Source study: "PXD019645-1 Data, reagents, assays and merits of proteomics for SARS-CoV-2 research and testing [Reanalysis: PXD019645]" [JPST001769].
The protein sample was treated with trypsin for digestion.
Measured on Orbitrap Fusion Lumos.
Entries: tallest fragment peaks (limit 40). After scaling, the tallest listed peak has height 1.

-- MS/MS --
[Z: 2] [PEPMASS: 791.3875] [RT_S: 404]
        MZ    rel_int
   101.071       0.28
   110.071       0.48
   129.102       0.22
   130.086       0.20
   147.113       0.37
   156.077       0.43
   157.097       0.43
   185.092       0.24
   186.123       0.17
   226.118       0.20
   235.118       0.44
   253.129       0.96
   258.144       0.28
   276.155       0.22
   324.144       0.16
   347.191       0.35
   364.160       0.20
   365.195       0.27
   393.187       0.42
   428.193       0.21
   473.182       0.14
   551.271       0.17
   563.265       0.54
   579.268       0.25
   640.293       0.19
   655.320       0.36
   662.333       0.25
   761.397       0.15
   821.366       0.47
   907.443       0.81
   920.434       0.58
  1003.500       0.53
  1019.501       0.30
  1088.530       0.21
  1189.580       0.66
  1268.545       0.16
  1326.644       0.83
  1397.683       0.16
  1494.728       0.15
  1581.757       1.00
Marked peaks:
y1: 147.113
y2: 276.155
y3: 347.191
y5: 563.265
y6: 662.333
y7: 761.397
y9: 1003.500
y10: 1189.580
y11: 1326.644
y12: 1397.683
y13: 1494.728
b2: 185.092
b4: 393.187
b5: 579.268
b7: 821.366
b8: 920.434
b9: 1019.501
y1-H2O: 129.102
y1-NH3: 130.086
y2-H2O: 258.144
b10-H2O: 1088.530
a2: 157.097
a4: 365.195
a5: 551.271
parent: 1581.757
int(HW): 324.144
imm. Q: 101.071
imm. H: 110.071
Proposed peptide: SPAHWNQVVSEAEK - near certain, 99%
Modified residues: none | Elemental formula: C69H104N20O23 | Monoisotopic mass: 1580.7583 Da | Mass error: +1.3 ppm | Matched intensity: 70% | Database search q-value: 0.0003 | Order not fixed by the main ion series: N6-Q7, S10-E11